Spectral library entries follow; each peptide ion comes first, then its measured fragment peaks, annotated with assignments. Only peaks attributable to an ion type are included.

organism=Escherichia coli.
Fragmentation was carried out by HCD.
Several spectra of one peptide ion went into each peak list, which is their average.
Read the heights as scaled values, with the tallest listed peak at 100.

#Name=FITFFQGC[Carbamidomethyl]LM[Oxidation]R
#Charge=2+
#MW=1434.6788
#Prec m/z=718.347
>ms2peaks
101.071|5.06 = immonium Q
120.081|81.01 = immonium F
175.119|16.77 = y1
187.144|9.56 = IT-CO internal
197.129|5.42 = IT-H2O internal
215.139|15.88 = IT internal
221.128|32.89 = TF-CO internal
233.165|100.00 = a2
249.123|22.29 = TF internal
261.160|44.90 = b2
267.149|6.12 = FF-CO internal
276.134|7.93 = FQ internal
295.144|5.41 = FF internal
322.153|4.60 = y2
344.197|27.91 = b3-H2O
362.207|22.57 = b3
371.240|2.63 = y3-CH4SO
378.181|3.79 = TFF-H2O internal
396.191|7.31 = TFF internal
435.238|3.73 = y3
464.208|5.48 = y7²⁺
481.281|3.36 = a4
491.265|7.87 = b4-H2O
509.277|3.11 = b4
588.294|28.54 = y5-CH4SO
595.269|4.93 = y4
652.290|41.89 = y5
716.350|25.05 = y6-CH4SO
763.321|5.09 = y6-NH3
780.348|32.03 = y6
863.417|37.82 = y7-CH4SO
927.416|41.14 = y7
1010.488|23.71 = y8-CH4SO
1074.484|17.52 = y8
1111.536|49.07 = y9-CH4SO
1175.535|33.40 = y9
$$$$
Assignment confidence: almost certain